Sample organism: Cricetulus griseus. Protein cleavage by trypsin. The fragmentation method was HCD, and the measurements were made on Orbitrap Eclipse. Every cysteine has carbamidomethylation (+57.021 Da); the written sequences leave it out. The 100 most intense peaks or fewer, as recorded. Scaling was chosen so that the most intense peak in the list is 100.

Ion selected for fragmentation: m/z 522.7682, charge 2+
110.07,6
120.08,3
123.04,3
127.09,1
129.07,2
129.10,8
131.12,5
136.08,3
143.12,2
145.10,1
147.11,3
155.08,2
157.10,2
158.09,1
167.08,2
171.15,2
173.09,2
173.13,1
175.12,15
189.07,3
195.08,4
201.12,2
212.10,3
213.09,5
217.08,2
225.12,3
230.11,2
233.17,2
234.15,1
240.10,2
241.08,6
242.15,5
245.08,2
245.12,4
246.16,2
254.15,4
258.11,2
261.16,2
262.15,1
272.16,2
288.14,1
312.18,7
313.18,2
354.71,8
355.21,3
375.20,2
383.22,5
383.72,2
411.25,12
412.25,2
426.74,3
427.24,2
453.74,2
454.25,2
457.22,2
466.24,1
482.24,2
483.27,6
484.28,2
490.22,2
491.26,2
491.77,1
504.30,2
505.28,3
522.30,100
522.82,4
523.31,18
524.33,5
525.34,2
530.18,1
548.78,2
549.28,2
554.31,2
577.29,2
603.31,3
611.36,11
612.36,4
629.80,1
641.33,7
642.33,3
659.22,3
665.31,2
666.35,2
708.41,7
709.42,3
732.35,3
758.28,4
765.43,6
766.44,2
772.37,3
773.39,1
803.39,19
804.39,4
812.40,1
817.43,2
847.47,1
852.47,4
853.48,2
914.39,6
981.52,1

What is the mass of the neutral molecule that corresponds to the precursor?
(m/z − 1.00728) × 2 = 1043.522 Da.

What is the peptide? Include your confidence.
LQAELDEAR
Assignment confidence: confident

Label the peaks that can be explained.
  158.09 y1-NH3
  175.12 y1
  225.12 b2-NH3
  242.15 b2
  246.16 y2
  375.20 y3
  457.22 y8-H2O++
  490.22 y4
  603.31 y5
  732.35 y6
  803.39 y7
  804.39 y7 13C

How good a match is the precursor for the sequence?
The theoretical value, m/z 522.7696, yields a relative error of -2.8 ppm.